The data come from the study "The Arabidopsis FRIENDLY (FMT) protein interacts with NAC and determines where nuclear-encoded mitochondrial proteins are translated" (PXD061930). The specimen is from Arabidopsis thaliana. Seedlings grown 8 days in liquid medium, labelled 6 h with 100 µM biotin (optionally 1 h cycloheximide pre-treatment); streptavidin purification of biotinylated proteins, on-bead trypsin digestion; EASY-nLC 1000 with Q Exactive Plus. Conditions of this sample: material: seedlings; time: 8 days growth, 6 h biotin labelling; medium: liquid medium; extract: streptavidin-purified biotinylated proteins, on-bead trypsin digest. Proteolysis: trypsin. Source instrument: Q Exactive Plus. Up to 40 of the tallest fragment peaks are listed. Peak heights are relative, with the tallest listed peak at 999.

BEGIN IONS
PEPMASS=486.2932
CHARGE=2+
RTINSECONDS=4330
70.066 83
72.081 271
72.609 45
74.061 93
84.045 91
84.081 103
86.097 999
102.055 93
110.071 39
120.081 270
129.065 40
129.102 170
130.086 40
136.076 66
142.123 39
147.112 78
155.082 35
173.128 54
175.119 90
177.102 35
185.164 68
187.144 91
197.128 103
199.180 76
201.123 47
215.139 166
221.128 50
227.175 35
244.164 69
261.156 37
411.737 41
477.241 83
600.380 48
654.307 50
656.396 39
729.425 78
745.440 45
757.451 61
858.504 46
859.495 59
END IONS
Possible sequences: {"LTTAVELPK": 0.99}
Error: +2.0 ppm
Share of listed intensity explained: 64%
Backbone bonds with an ion: 5 of 8
Order taken from the database: A4-L7
Peak assignments: 147.112 -> y1+ | 244.164 -> y2+ | 656.396 -> y6+ | 757.451 -> y7+ | 858.504 -> y8+ | 215.139 -> b2+ | 129.102 -> y1-H2O+ | 130.086 -> y1-NH3+ | 197.128 -> b2-H2O+ | 187.144 -> a2+ | 70.066 -> imm P | 72.081 -> imm V | 74.061 -> imm T | 84.045 -> imm E-H2O | 84.081 -> imm K-NH3 | 86.097 -> imm L/I | 102.055 -> imm E